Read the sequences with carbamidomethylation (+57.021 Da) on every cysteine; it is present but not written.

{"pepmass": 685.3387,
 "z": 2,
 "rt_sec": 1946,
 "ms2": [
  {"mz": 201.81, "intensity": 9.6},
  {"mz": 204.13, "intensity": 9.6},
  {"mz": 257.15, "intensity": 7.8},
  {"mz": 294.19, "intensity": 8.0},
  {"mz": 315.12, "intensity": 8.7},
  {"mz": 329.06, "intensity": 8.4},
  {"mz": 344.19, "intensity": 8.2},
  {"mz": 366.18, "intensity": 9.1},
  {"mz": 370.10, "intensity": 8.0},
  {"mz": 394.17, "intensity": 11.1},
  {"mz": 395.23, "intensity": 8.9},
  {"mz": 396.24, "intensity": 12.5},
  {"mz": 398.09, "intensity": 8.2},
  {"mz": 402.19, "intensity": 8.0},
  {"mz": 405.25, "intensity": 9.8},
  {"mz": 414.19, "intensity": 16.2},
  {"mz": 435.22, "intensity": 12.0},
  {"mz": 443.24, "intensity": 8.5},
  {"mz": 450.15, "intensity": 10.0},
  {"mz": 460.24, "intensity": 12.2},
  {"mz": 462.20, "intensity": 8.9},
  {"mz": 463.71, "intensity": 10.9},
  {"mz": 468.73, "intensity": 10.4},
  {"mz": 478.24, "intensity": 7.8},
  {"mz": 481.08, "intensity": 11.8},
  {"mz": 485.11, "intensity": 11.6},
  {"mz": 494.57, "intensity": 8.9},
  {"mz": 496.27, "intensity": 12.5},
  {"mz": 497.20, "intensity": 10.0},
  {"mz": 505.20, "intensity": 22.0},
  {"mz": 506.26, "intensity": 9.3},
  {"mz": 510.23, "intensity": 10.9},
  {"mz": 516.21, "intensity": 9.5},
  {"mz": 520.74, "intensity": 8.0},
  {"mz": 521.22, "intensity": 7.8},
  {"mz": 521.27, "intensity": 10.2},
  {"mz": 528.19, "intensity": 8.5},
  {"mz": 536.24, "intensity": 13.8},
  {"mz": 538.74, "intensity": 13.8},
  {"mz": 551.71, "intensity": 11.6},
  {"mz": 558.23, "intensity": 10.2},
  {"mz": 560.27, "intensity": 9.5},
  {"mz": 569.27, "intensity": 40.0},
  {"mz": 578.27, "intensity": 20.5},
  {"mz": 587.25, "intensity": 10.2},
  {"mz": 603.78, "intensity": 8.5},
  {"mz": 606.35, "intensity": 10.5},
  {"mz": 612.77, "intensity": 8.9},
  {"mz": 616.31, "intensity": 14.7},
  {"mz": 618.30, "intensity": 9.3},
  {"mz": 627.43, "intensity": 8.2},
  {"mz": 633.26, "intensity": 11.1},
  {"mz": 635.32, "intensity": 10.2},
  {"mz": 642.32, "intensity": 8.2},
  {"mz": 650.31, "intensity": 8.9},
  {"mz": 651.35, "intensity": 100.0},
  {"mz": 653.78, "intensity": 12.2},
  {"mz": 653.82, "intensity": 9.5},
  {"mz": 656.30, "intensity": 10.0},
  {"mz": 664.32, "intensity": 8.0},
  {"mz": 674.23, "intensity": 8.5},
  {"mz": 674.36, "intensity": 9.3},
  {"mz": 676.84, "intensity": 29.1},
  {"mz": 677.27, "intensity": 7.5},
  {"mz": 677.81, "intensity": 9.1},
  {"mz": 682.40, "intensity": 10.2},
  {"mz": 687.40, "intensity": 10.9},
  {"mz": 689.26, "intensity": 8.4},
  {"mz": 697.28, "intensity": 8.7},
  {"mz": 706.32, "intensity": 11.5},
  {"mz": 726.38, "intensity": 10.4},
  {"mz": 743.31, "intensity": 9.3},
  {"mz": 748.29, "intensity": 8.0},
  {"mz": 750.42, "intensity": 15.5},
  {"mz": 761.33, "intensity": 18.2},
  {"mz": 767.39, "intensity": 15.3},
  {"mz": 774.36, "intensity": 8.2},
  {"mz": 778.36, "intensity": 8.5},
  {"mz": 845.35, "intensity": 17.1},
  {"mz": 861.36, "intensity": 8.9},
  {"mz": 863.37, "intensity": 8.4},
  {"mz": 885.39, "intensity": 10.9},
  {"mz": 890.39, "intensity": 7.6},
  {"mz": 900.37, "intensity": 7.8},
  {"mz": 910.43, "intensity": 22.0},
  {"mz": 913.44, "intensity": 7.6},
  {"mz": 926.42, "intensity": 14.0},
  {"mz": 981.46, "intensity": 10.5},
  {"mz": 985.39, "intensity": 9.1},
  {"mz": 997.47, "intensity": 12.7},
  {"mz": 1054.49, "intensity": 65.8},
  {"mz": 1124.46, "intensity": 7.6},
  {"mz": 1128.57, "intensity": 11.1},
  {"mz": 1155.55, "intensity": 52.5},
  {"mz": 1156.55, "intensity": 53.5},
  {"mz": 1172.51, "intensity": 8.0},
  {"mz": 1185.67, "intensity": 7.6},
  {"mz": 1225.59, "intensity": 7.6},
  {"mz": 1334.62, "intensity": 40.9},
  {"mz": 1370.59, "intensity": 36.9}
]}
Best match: TITGSCVQQTFK, 99%
PTMs: only the fixed ones; Chemical formula: C58H96N16O20S; Error: -5.8 ppm; Explained intensity: 30%; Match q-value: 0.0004; Observed mass: 1368.663 Da; Residues the ladder does not order: T1-I2, T10-K12
Fragment annotation: 651.35 -> y5+ | 1054.49 -> y9+ | 1156.55 -> y10+ 13C | 1155.55 -> y10+ | 569.27 -> y10-H2O++ | 910.43 -> y7+ | 578.27 -> y10++ | 750.42 -> y6+ | 997.47 -> y8+ | 460.24 -> b5+ | 506.26 -> y4-NH3+ | 395.23 -> y3+

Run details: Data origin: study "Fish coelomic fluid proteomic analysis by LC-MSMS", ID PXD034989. The proteins were cleaved with trypsin. The experiment used timsTOF Pro as its mass spectrometer.